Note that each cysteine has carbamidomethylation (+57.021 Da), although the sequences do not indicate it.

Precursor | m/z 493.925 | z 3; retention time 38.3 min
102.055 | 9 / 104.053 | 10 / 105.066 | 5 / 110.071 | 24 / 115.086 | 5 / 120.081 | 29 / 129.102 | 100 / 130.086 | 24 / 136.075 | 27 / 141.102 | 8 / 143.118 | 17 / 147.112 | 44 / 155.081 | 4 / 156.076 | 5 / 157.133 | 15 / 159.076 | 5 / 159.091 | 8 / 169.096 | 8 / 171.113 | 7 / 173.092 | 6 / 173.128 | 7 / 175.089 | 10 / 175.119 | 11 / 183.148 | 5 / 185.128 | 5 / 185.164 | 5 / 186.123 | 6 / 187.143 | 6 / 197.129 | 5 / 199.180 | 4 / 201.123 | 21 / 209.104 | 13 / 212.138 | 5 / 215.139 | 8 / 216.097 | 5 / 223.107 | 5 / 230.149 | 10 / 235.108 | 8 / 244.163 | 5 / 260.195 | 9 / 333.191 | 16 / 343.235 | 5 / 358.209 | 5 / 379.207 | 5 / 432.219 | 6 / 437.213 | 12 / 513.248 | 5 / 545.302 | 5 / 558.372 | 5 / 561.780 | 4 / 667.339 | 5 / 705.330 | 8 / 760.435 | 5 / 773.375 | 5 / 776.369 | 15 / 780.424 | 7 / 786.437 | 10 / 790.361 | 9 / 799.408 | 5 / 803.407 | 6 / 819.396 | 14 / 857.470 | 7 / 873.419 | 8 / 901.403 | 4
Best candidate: TKQPPEHLTDWK (very high)
Modified residues: none; Chemical formula: C67H102N18O20; Share of listed intensity explained: 38%; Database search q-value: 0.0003; Order not fixed by the main ion series: T1-K2, P5-E6, H7-D10
Identified fragments: 129.102 (y1-H2O); 147.112 (y1); 110.071 (H immonium); 130.086 (y1-NH3); 333.191 (y2); 230.149 (b2); 102.055 (E immonium); 159.091 (W immonium); 216.097 (y3-NH3(2+)); 799.408 (y6); 212.138 (b2-H2O); 358.209 (b3); 513.248 (y8(2+)); 561.780 (y9(2+))

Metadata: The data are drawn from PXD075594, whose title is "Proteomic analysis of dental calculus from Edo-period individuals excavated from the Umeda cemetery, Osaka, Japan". Recorded for this sample: organism: Homo sapiens; material: dental calculus (archaeological). Digestion of the proteins employed trypsin. Peptides were fragmented with HCD and the spectra were recorded on Q Exactive Plus.